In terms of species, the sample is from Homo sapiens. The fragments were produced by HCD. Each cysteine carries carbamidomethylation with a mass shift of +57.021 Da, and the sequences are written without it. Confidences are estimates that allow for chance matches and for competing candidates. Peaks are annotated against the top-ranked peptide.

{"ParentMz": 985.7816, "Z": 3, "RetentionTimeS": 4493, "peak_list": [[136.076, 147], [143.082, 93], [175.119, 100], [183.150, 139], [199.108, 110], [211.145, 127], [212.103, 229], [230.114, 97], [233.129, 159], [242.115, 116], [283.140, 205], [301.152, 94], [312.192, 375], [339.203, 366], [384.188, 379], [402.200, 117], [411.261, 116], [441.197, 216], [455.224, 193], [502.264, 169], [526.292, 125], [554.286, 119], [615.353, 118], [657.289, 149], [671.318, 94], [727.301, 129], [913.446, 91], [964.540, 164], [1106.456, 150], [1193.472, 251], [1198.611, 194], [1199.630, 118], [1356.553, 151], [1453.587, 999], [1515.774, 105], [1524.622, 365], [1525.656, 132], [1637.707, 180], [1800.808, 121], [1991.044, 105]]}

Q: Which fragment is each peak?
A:
- 175.12: y1 +R
- 671.32: y5
- 1106.46: y9
- 1193.47: y10 +S
- 1356.55: y11 +Y
- 1453.59: y12 +P
- 727.30: y12^2
- 1524.62: y13 +A
- 1637.71: y14 +L
- 1800.81: y15 +Y
- 143.08: b1 +(+43.01)-V
- 230.11: b2 +S
- 301.15: b3 +A
- 402.20: b4 +T
- 212.10: b2-18
- 283.14: b3-18
- 384.19: b4-18
- 455.22: b5-18
- 657.29: b7-18
- 183.15: int PL-28
- 211.15: int PL
- 339.20: int PLQ
- 502.26: int PLQY
- 615.35: int PLQYL
- 136.08: imm Y

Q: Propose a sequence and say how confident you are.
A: (+43.01)-VSATASDAAPLQYLAPYSGCSMGEYFR (0.99)

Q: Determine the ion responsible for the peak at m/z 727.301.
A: The ion observed at m/z 727.301 is y12^2. It represents the last 12 residues (PYSGCSMGEYFR), charge 2+.